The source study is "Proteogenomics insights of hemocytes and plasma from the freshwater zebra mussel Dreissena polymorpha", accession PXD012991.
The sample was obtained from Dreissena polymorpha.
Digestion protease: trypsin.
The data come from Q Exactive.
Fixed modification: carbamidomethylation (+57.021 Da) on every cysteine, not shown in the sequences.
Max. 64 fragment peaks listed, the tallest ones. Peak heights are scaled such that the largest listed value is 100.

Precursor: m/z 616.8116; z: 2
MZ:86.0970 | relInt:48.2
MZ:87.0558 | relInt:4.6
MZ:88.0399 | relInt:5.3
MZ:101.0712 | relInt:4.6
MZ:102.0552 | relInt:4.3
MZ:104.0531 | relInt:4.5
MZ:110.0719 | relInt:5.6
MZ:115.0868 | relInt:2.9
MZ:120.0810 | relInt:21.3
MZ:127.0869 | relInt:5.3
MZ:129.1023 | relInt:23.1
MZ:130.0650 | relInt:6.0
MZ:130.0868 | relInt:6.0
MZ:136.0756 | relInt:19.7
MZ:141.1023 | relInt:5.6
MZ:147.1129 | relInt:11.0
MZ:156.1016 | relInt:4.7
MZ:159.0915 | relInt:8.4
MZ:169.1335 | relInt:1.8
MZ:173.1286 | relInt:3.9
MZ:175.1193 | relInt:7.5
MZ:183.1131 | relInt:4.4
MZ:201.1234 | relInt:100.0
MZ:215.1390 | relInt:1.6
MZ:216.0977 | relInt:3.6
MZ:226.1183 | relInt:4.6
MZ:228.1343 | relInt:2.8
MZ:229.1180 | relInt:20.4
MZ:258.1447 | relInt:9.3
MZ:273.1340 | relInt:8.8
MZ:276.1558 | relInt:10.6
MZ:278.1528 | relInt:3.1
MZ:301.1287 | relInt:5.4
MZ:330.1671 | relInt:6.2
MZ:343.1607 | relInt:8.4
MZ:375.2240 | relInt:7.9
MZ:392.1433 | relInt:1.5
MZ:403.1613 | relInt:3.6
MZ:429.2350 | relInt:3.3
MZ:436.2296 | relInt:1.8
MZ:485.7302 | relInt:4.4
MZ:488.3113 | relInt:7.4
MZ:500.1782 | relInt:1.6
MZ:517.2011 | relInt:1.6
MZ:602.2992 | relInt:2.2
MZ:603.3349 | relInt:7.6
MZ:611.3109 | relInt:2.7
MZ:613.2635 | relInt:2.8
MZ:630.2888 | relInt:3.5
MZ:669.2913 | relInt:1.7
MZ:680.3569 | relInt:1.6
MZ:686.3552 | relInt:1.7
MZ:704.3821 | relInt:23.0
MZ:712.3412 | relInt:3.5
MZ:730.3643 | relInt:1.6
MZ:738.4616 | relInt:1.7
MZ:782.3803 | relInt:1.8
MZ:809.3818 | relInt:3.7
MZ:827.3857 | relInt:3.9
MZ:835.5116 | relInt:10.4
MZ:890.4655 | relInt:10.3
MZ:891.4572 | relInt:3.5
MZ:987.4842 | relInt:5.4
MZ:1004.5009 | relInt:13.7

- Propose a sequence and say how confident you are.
  DINWTDLVEK [0.99]

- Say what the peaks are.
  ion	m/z
L/I immonium	86.0970
N immonium	87.0558
a1	88.0399
E immonium	102.0552
y1-H2O	129.1023
y1-NH3	130.0868
y1	147.1129
W immonium	159.0915
a2	201.1234
internal IN	228.1343
b2	229.1180
y2-H2O	258.1447
internal NW-CO	273.1340
y2	276.1558
internal NW	301.1287
internal TDL	330.1671
b3	343.1607
y3	375.2240
internal WTD	403.1613
internal TDLV	429.2350
y4	488.3113
internal NWTD	517.2011
y5	603.3349
b5-NH3	613.2635
b5	630.2888
y6	704.3821
y7	890.4655
y8-NH3	987.4842
y8	1004.5009

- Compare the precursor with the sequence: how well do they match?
  The mass error is +0.1 ppm, as the calculated m/z is 616.8115.

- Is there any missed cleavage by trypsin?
  No site was missed.

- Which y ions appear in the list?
  y1, y2, y3, y4, y5, y6, y7 and y8.

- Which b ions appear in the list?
  b2, b3 and b5.